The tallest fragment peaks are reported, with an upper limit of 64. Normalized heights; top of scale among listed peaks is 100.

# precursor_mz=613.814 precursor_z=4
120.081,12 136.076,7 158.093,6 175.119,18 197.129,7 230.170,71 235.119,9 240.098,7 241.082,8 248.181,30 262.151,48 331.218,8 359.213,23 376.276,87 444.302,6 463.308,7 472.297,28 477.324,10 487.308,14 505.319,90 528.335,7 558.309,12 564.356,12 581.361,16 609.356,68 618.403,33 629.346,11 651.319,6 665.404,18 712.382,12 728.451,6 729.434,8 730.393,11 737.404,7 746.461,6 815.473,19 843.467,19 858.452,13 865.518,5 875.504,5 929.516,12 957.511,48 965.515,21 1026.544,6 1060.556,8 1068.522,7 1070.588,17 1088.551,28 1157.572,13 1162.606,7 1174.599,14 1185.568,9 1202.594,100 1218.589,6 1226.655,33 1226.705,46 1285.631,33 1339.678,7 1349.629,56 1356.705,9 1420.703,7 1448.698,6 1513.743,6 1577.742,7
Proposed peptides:
  [+229.1629]-EIHPHNMNM[+15.9949]VEEQIEK[+229.1629]: 80%
  [+229.1629]-EIHPHNM[+15.9949]NMVEEQIEK[+229.1629]: 20%
The doubt is over which residue is modified.
Neutral mass: 2451.227 Da
Interpreted peaks, assuming the first:
120.081,12(unassigned) 136.076,7(unassigned) 158.093,6(unassigned) 175.119,18(unassigned) 197.129,7(unassigned) 230.170,71(tag ion) 235.119,9(internal HP) 240.098,7(unassigned) 241.082,8(unassigned) 248.181,30(unassigned) 262.151,48(unassigned) 331.218,8(a(1)) 359.213,23(b(1)) 376.276,87(y(1)) 444.302,6(a(2)) 463.308,7(unassigned) 472.297,28(b(2)) 477.324,10(unassigned) 487.308,14(y(2)-H2O) 505.319,90(y(2)) 528.335,7(unassigned) 558.309,12(unassigned) 564.356,12(unassigned) 581.361,16(a(3)) 609.356,68(b(3)) 618.403,33(y(3)) 629.346,11(unassigned) 651.319,6(unassigned) 665.404,18(unassigned) 712.382,12(unassigned) 728.451,6(y(4)-H2O) 729.434,8(y(4)-NH3) 730.393,11(unassigned) 737.404,7(unassigned) 746.461,6(y(4)) 815.473,19(a(5)) 843.467,19(b(5)) 858.452,13(unassigned) 865.518,5(unassigned) 875.504,5(y(5)) 929.516,12(a(6)) 957.511,48(b(6)) 965.515,21(unassigned) 1026.544,6(unassigned) 1060.556,8(a(7)) 1068.522,7(unassigned) 1070.588,17(unassigned) 1088.551,28(b(7)) 1157.572,13(unassigned) 1162.606,7(unassigned) 1174.599,14(a(8)) 1185.568,9(b(8)-NH3) 1202.594,100(b(8)) 1218.589,6(unassigned) 1226.655,33(unassigned) 1226.705,46(unassigned) 1285.631,33(b(9)-CH4SO) 1339.678,7(unassigned) 1349.629,56(b(9)) 1356.705,9(unassigned) 1420.703,7(a(10)) 1448.698,6(b(10)) 1513.743,6(b(11)-CH4SO) 1577.742,7(b(11))

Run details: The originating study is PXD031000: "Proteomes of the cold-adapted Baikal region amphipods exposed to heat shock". Recorded for this sample: organism: Gammarus lacustris; material: whole body; mixed conditions: heat shock (24.6 °C, 24 h), control 6 °C before and after exposition, pooled reference. The peptides come from proteins digested with trypsin. The mass spectrometer used for acquisition was Q Exactive. These are deconvoluted peaks, so an ion of higher charge, the precursor included, can appear at its 1+ m/z.